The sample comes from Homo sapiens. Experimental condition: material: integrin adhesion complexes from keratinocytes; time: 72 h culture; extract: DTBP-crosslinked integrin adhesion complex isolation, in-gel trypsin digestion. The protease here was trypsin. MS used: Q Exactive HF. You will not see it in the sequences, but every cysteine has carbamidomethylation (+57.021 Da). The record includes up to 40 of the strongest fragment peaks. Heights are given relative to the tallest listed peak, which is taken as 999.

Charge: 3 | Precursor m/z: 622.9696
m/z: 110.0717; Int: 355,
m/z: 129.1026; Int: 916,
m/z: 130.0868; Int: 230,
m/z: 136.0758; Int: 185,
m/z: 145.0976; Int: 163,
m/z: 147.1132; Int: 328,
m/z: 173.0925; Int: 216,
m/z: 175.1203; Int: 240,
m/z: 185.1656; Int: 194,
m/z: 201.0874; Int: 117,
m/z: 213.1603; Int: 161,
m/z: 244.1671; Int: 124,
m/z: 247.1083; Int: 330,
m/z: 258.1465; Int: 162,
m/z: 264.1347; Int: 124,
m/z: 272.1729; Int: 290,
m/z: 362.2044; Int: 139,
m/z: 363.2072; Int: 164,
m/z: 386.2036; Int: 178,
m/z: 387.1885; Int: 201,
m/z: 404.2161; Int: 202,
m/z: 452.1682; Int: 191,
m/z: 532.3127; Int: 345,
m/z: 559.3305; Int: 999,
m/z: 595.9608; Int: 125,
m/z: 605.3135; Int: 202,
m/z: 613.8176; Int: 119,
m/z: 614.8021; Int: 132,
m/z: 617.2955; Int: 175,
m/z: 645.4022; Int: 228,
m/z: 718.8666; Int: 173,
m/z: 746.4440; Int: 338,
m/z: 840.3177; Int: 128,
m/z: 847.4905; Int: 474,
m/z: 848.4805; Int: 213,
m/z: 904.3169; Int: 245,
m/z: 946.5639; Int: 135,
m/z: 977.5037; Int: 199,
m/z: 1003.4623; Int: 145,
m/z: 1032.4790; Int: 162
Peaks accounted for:
147.1132	y1
404.2161	y3
532.3127	y4
645.4022	y5
746.4440	y6
847.4905	y7
946.5639	y8
129.1026	y1-H2O
130.0868	y1-NH3
258.1465	y2-H2O
386.2036	y3-H2O
387.1885	y3-NH3
904.3169	b7-NH3
452.1682	b7-H2O++
264.1347	a2
617.2955	precursor-NH3+++
110.0717	H immonium
136.0758	Y immonium
Sequence: QYDM(ox)HTEVTTLKQEK (confidence 99%)
Monoisotopic mass: 1865.8829 Da | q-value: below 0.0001 | Observed mass: 1865.887 Da